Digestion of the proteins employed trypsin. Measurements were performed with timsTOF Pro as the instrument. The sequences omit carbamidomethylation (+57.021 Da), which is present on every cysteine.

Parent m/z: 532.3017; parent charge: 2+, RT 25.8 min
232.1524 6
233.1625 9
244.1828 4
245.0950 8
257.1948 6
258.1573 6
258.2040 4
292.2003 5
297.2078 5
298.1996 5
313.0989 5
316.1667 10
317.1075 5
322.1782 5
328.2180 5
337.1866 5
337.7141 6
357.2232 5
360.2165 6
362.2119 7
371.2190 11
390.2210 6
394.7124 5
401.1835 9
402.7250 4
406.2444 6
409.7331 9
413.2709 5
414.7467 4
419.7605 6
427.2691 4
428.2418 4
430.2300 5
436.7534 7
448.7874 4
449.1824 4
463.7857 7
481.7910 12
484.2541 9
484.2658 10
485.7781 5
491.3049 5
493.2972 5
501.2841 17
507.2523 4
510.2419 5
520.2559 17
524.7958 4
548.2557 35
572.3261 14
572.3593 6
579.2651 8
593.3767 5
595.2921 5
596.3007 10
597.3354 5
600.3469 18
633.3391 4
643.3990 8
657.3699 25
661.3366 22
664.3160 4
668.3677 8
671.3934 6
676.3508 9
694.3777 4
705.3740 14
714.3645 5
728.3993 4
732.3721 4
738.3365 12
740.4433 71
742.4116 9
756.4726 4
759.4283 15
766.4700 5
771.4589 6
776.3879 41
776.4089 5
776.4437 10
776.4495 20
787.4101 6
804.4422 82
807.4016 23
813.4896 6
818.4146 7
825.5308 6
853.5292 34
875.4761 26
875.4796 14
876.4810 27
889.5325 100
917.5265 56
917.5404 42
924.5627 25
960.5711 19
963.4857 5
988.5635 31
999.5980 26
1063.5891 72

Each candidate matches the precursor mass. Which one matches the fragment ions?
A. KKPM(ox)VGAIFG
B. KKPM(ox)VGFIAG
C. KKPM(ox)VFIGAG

(B)

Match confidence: very high, 98%
Fragment ions: a8 = 889.5325; b7 = 804.4422; prec = 1063.5891; b7-CH4SO = 740.4433; b8 = 917.5265; internal-PM(ox)VGF = 548.2557; b8-CH4SO = 853.5292; b9 = 988.5635; b6 = 657.3699; b9-CH4SO = 924.5627; y8 = 807.4016; internal-PM(ox)VGFI = 661.3366; a7 = 776.4495; a9 = 960.5711; b5 = 600.3469; b4 = 501.2841; b4-NH3 = 484.2541; internal-PM(ox)VG = 401.1835; b2 = 257.1948; b7-NH3 = 787.4101; a5 = 572.3593; b9-H2O++ = 485.7781; b6-CH4SO = 593.3767; b7++ = 402.7250